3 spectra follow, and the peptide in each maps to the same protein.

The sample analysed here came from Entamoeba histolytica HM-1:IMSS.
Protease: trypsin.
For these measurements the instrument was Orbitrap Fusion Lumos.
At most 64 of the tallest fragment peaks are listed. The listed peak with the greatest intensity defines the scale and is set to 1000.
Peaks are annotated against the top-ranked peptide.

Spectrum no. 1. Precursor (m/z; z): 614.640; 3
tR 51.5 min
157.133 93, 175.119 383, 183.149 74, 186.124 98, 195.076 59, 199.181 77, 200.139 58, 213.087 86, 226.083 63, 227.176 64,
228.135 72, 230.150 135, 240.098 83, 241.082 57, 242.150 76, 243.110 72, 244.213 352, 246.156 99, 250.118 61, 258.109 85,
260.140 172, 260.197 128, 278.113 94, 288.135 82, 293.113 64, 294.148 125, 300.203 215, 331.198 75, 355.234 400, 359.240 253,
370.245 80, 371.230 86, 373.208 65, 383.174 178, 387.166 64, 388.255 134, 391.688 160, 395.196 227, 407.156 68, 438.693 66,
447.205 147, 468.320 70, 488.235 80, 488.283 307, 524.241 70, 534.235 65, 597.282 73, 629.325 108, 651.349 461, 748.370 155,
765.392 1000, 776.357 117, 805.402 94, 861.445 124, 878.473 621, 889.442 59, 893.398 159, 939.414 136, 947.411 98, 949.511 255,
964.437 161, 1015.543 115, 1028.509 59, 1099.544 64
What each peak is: 175.119 [y1] | 246.156 [y2] | 359.240 [y3] | 488.283 [y4] | 651.349 [y5] | 765.392 [y6] | 878.473 [y7] | 949.511 [y8] | 230.150 [b2] | 488.235 [b4] | 383.174 [b6++] | 893.398 [b7] | 447.205 [b7++] | 964.437 [b8] | 861.445 [y7-NH3] | 438.693 [b7-NH3++] | 947.411 [b8-NH3] | 331.198 [a3] | 200.139 [LN-CO internal] | 228.135 [LN internal] | 243.110 [NQ internal] | 250.118 [YN-CO internal] | 278.113 [YN internal] | 293.113 [EY internal] | 407.156 [EYN internal]
Peptide: TKEEYNQALNYELAR (99%)

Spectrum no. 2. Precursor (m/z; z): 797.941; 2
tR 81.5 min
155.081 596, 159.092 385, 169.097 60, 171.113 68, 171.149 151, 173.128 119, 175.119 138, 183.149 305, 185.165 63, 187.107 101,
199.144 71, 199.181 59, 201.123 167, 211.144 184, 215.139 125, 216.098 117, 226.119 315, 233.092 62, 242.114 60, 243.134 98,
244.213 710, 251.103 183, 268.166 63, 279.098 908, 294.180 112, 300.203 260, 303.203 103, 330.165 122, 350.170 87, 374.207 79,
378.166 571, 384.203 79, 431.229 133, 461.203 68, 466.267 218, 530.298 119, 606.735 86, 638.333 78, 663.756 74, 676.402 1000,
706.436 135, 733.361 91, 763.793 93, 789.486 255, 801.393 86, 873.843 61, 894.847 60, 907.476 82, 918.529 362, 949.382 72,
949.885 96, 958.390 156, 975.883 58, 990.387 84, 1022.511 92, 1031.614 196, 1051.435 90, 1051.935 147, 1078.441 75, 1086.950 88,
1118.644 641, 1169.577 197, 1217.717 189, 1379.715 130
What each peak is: 303.203 [y3] | 466.267 [y4] | 676.402 [y6] | 789.486 [y7] | 918.529 [y8] | 1031.614 [y9] | 1118.644 [y10] | 1217.717 [y11] | 279.098 [b2] | 378.166 [b3] | 251.103 [a2] | 350.170 [a3] | 330.165 [SIE internal] | 374.207 [PLY internal] | 431.229 [PLYG internal] | 530.298 [PLYGV internal]
Peptide: YDVVSIEIPLYGVK (99%)

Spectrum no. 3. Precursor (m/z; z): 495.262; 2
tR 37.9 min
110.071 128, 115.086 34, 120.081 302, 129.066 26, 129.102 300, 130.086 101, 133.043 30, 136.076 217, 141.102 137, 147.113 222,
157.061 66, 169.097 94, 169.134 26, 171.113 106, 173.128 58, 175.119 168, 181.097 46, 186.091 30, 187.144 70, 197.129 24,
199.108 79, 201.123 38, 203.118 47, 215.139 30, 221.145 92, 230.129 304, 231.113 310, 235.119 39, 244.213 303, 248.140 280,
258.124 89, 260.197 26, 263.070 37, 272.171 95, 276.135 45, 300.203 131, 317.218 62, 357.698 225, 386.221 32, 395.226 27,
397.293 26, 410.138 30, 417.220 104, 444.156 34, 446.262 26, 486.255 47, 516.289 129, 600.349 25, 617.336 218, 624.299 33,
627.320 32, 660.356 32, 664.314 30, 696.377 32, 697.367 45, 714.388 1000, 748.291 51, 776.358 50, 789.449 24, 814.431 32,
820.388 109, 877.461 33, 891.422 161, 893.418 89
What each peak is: 175.119 [y1] | 417.220 [y3] | 516.289 [y4] | 617.336 [y5] | 714.388 [y6] | 357.698 [y6++] | 276.135 [b2] | 696.377 [y6-H2O] | 697.367 [y6-NH3] | 258.124 [b2-H2O] | 248.140 [a2] | 486.255 [precursor-H2O++] | 120.081 [immonium F]
Peptide: QFPTVNQR (99%)

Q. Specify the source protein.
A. MHD domain-containing protein (EHI_189900, C4M721).

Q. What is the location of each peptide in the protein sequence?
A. QFPTVNQR (40-47), TKEEYNQALNYELAR (168-182), YDVVSIEIPLYGVK (368-381).

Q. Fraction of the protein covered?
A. The covered part amounts to 37 of 509 residues (7%).